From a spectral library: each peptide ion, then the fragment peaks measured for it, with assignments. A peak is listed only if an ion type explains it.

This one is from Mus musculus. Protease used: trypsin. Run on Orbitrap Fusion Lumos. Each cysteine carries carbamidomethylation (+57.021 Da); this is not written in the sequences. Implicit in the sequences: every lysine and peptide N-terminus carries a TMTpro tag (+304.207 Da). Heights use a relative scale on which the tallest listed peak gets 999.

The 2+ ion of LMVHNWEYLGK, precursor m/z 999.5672
110.07: 457 <H immonium>;
136.08: 217 <Y immonium>;
252.11: 254 <HN internal>;
305.22: 716 <intact tag>;
390.31: 300 <a1>;
418.30: 969 <b1>;
451.32: 396 <y1>;
508.35: 522 <y2>;
549.34: 999 <b2>;
621.43: 248 <y3>;
648.41: 776 <b3>;
785.48: 421 <b4>
Confidence: very strong

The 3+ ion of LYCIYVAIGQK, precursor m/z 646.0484
136.08: 999 <Y immonium>;
157.13: 82 <AI-CO internal>;
171.11: 20 <VA internal>;
185.13: 26 <AI internal>;
186.09: 20 <GQ internal>;
235.14: 63 <YV-CO internal>;
263.14: 59 <YV internal>;
281.68: 36 <y2-NH3^2+>;
305.22: 75 <intact tag>;
310.19: 13 <y3-NH3^2+>;
334.18: 21 <YVA internal>;
390.31: 47 <a1>;
418.30: 221 <b1>;
451.32: 276 <y1>;
553.37: 24 <a2>;
561.37: 24 <y2-H2O>;
562.36: 65 <y2-NH3>;
579.38: 110 <y2>;
581.36: 290 <b2>;
619.38: 78 <y3-NH3>;
636.40: 555 <y3>;
713.40: 76 <a3>;
741.40: 762 <b3>;
749.49: 132 <y4>;
820.52: 104 <y5>;
826.49: 124 <a4>;
854.48: 707 <b4>;
919.60: 20 <y6>;
989.54: 51 <a5>;
1017.54: 279 <b5>;
1116.61: 46 <b6>;
1187.66: 21 <b7>;
1188.65: 26 <b7 isotope>
Confidence: very strong

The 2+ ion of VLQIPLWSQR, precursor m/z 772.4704
101.07: 227 <Q immonium>;
159.09: 493 <W immonium>;
175.12: 999 <y1>;
305.21: 624 <intact tag>;
376.29: 483 <a1>;
404.28: 968 <b1>;
517.37: 624 <b2>;
645.43: 539 <b3>;
758.52: 242 <b4>;
786.43: 374 <y6>;
1140.66: 155 <y9>
Confidence: very strong